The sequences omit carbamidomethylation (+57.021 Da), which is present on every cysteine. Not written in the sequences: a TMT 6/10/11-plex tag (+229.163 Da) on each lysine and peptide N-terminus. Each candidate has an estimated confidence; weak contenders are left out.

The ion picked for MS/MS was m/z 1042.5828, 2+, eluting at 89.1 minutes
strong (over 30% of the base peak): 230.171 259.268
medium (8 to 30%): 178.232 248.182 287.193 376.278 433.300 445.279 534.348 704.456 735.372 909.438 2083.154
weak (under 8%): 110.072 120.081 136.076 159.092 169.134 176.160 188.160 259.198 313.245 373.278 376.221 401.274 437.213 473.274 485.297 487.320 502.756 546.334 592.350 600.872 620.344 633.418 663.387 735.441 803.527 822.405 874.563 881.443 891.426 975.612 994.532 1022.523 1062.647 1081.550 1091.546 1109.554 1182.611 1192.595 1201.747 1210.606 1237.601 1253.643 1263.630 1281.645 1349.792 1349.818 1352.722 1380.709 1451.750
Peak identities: y1 376.278 | y2 433.300 | y3 534.348 | y4 633.418 | y5 704.456 | y6 803.527 | y7 874.563 | y8 975.612 | y9 1062.647 | y12 1349.792 | b1 287.193 | b2 473.274 | b3 620.344 | b4 735.372 | b5 822.405 | b6 909.438 | b7 1022.523 | b8 1109.554 | b9 1210.606 | b10 1281.645 | b11 1380.709 | b12 1451.750 | b6-H2O 891.426 | b8-H2O 1091.546 | b9-H2O 1192.595 | b10-H2O 1263.630 | a1 259.198 | a2 445.279 | a3 592.350 | a6 881.443 | a7 994.532 | a9 1182.611 | a10 1253.643 | a11 1352.722 | imm(F) 120.081 | imm(W) 159.092 | whole tag 230.171
Rank 1: GWFN(+0.98)SSLSTAVAVTGK - fairly high
Mods: deamidation on N4
Molecular formula: C89[13C]8H152N20[15N]2O28
Theoretical neutral mass: 2083.1356 Da
Intensity explained: 55%
Bond coverage: 15 of 15
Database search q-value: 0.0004
From protein: Isoleucine--tRNA ligase (ileS, Q45477)
Position in protein: 560-575
Taxon: Bacillus subtilis
Precursor neutral mass: 2083.151 Da
Residues whose order the peaks leave open: none

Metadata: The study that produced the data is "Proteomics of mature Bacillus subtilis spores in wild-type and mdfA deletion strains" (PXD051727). Derived from Bacillus subtilis PY79. The study asks how metabolic differentiation during sporulation, which depends on the mdfA (yjbA) gene, affects the proteome of mature Bacillus subtilis spores. Wild-type and mdfA deletion spores were labelled with two TMT10plex tags (129C and 130N), combined, and split into eight high-pH reversed-phase fractions. Experimental condition: strain: PY79; material: mature spores; extract: high pH reversed-phase peptide fraction; fraction: 7. Proteins were proteolysed with trypsin. The peptides were measured on Orbitrap Fusion.